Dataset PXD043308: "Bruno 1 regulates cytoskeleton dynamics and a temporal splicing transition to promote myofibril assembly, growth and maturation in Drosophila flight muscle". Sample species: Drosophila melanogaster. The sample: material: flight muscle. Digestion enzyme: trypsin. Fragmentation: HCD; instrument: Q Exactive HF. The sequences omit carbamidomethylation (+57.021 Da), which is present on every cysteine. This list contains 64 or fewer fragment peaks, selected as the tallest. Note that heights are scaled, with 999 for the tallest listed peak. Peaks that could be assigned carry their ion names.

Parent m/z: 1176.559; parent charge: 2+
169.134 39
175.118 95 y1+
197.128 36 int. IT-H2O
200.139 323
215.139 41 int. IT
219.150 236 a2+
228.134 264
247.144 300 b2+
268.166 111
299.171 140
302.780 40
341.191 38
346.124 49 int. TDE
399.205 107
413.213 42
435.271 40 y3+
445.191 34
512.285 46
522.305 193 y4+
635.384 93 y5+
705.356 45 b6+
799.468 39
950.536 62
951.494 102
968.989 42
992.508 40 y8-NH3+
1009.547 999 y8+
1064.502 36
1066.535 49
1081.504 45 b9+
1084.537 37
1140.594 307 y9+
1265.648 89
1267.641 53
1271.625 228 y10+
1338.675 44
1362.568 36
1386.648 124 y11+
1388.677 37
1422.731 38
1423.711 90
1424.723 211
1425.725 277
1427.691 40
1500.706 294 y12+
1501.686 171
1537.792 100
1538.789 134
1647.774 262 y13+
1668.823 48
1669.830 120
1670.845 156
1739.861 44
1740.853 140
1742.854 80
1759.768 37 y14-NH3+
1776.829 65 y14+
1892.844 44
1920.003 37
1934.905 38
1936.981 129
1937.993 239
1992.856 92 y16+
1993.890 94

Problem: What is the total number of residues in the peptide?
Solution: Residue count: 19.

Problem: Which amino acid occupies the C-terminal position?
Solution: Residue: arginine (R).

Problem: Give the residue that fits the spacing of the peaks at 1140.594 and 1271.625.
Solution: Observed difference: 131.031. Matching residue: methionine (M). Residue mass: 131.040.

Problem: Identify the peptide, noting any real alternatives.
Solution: VFITDEFNDMMPNYLSFIR
Est. probability: 99%

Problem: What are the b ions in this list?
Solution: b2, b6 and b9.

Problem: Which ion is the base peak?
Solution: m/z 1009.547 = y8+; the last 8 residues (PNYLSFIR), charge 1+.

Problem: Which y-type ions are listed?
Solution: y1, y3, y4, y5, y8, y9, y10, y11, y12, y13, y14 and y16.